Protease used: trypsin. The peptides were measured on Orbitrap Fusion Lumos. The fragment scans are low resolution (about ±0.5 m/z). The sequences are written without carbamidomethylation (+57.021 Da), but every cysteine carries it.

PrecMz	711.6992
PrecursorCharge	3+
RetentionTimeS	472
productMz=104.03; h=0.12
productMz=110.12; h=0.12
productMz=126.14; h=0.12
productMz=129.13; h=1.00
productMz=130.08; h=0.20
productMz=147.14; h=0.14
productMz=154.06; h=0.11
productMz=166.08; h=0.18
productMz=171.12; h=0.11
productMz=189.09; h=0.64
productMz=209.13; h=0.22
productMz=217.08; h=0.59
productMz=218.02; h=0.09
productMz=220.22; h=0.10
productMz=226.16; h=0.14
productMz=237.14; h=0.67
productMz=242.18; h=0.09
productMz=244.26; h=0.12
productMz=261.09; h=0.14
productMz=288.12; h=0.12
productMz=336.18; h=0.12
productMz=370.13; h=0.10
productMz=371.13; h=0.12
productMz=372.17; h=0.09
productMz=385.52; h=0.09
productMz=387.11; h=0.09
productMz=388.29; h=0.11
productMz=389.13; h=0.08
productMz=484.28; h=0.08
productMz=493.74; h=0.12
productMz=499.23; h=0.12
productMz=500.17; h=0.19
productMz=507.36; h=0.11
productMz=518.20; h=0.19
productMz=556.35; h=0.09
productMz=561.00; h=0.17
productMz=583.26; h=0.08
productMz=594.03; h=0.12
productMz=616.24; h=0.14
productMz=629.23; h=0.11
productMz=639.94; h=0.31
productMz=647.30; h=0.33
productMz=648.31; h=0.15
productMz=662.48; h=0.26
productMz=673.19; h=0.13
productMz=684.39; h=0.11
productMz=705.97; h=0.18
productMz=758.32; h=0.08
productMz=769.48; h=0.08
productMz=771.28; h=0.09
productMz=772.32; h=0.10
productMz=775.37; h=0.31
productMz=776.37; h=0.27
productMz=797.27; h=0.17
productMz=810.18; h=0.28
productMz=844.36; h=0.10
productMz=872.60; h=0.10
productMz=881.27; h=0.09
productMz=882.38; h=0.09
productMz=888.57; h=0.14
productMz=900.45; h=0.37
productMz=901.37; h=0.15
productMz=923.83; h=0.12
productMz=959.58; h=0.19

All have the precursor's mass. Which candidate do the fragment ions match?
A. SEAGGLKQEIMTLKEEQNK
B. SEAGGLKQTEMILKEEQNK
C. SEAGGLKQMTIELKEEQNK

The answer is A, SEAGGLKQEIMTLKEEQNK. Count the b and y ions that match: 17 for A, 14 for B and 15 for C.

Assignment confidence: 0.99
Peak labels:
y1	147.14
y2	261.09
y4	518.20
y5	647.30
y6	775.37
y6++	388.29
y7	888.57
y9++	561.00
y13++	810.18
y16++	923.83
y17+++	639.94
b2	217.08
b3	288.12
b9	900.45
b10++	507.36
y1-H2O	129.13
y6-NH3	758.32
b9-H2O	882.38
a2	189.09
precursor-H2O+++	705.97
immonium M	104.03
y5 iso1	648.31
b9 iso1	901.37